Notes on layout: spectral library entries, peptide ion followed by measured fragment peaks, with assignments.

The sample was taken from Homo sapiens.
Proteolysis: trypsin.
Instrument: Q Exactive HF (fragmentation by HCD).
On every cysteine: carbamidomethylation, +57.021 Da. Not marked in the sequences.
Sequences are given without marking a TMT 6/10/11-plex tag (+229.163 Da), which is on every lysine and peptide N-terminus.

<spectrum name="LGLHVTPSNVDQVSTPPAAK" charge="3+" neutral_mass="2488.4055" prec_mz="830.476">
<mzs>230.170 712.456 343.254 480.313 615.403 650.419 110.072 376.276 850.535 749.487 315.259 513.360 447.313 894.492 230.177 666.392 765.446 308.205 993.557 518.350 325.713 452.318 681.884 1179.637 425.771 490.318 299.135 356.732 324.145 618.377 513.231 622.426 638.398 900.535 173.150 832.525 186.153 721.492 296.151 574.835</mzs>
<intensities>999 520 386 333 333 324 288 279 278 220 220 178 173 172 169 150 149 144 140 123 119 116 112 110 109 106 102 102 99 99 96 83 82 82 80 70 67 67 63 63</intensities>
<ann>"intact tag" "y5" "b1" "" "y4" "b4" "immonium H" "y1" "b6" "b5" "a1" "b3" "y2" "" "" "" "" "y4++" "" "y3" "b4++" "" "b11++" "" "b6++" "" "PSN internal" "y5++" "" "" "PSNVD internal" "a4" "" "y7" "" "b6-H2O" "" "a5" "" "b9++"</ann>
</spectrum>
Confidence in the match: firm, 99%

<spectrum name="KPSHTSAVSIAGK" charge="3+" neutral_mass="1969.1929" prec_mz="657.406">
<mzs>230.170 504.334 587.428 433.297 728.487 440.792 704.450 548.830 584.348 539.824 570.351 668.393 454.789 376.276 505.313 559.433 617.419 1157.782 1156.781 803.519 491.316 575.344 110.072 483.300 633.882 534.832 1159.791 280.220 496.308 961.589 619.885 874.555 208.823 173.150 294.218 526.815 430.300 176.160 532.366 429.302</mzs>
<intensities>999 663 663 571 537 527 497 406 301 268 244 241 240 235 227 224 212 190 184 171 170 157 152 147 145 143 141 127 120 117 92 85 80 79 79 78 78 74 73 71</intensities>
<ann>"intact tag" "y3" "b1" "y2" "" "" "y5" "b6++" "b7++" "b6-H2O++" "" "b9-H2O++" "b4++" "y1" "b5++" "a1" "y4" "" "" "y6" "" "b7-H2O++" "immonium H" "" "b8++" "" "" "" "b5-H2O++" "y8" "" "y7" "" "" "b1++" "" "" "" "" ""</ann>
</spectrum>
Confidence in the match: firm, 99%

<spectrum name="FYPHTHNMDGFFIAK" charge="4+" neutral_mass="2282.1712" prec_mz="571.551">
<mzs>120.081 447.313 376.276 540.302 110.072 230.170 560.397 774.413 563.786 377.239 715.330 483.761 686.819 875.461 746.419 774.866 554.780 857.451 512.307 252.109 506.764 233.165 847.466 831.434 549.788 492.766 239.114 210.087 629.306 429.229 637.354 678.311 349.243 438.235 581.362 677.813 766.356 182.092 446.309 674.272</mzs>
<intensities>999 828 341 316 296 234 200 189 150 143 125 96 92 91 78 76 64 62 60 59 49 47 47 47 46 45 45 43 42 42 39 37 36 35 34 32 31 31 31 29</intensities>
<ann>"immonium F" "y2" "y1" "b2" "immonium H" "intact tag" "y3" "b4" "b7++" "b1" "b10++" "" "b9++" "b5" "a4" "" "b7-H2O++" "b5-H2O" "a2" "HN internal" "b6++" "" "a5" "" "" "" "HT internal" "" "b8++" "b5-H2O++" "b3" "b9-NH3++" "a1" "b5++" "" "b9-H2O++" "" "" "" ""</ann>
</spectrum>
Confidence in the match: firm, 99%